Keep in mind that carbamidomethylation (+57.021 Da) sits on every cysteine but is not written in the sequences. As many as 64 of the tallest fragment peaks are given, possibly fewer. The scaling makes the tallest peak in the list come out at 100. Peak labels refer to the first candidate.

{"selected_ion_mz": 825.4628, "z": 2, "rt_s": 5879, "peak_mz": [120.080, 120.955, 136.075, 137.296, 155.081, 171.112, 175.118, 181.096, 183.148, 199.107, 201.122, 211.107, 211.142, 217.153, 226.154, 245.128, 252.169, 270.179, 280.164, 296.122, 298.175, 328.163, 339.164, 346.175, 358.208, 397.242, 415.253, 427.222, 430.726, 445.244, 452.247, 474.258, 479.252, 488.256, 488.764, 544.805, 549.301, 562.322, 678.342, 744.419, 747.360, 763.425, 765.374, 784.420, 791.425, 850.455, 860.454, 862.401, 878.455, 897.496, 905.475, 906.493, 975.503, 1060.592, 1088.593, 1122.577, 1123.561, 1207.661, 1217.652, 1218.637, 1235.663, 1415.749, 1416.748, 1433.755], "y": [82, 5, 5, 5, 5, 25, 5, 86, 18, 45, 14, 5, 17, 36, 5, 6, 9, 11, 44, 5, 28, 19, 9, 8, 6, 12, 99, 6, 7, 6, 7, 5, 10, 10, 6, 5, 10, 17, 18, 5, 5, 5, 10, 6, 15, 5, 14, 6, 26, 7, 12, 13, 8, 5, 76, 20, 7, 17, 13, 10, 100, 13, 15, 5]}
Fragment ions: b12+ (1235.663) | y4+ (415.253) | int. PT-H2O (181.096) | imm F (120.080) | b11+ (1088.593) | int. PT (199.107) | int. SPL-H2O (280.164) | y2+ (217.153) | int. SPL (298.175) | b9+ (878.455) | int. PT-CO (171.112) | int. FPT-H2O (328.163) | a2+ (183.148) | b2+ (211.142) | y5+ (562.322) | a12+ (1207.661) | b8+ (791.425) | b14-H2O+ iso1 (1416.748) | b9-H2O+ (860.454) | int. TV (201.122) | b12-H2O+ (1217.652) | b14-H2O+ (1415.749) | y4-H2O+ (397.242) | b6+ (549.301) | int. PPGS (339.164) | int. FPT (346.175) | b10+ (975.503) | b5+ (452.247) | int. SPLF (445.244) | int. PLF (358.208) | int. FP (245.128) | b14+ (1433.755) | a11+ (1060.592) | int. PG (155.081)
Putative peptide: LPPGSPLESPLFPTVV [secure, 98%]
Formula: C79H124N16O22; Monoisotopic mass: 1648.9076 Da; Share of listed intensity explained: 79%; Cleavages seen: 9 of 15; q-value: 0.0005

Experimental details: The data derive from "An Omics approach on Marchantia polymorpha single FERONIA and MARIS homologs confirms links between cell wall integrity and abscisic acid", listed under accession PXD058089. Sample species: Marchantia polymorpha. Experimental condition: run type: fraction series; material: thallus with rhizoids; pooled conditions: Tak-1, Tak-2, Mpfer-1, Mpmri-1; extract: strong cation exchange fractionation; fraction: SCX fraction 5. Peptides were produced with trypsin as the protease. Instrument and fragmentation method: Q Exactive Plus, HCD.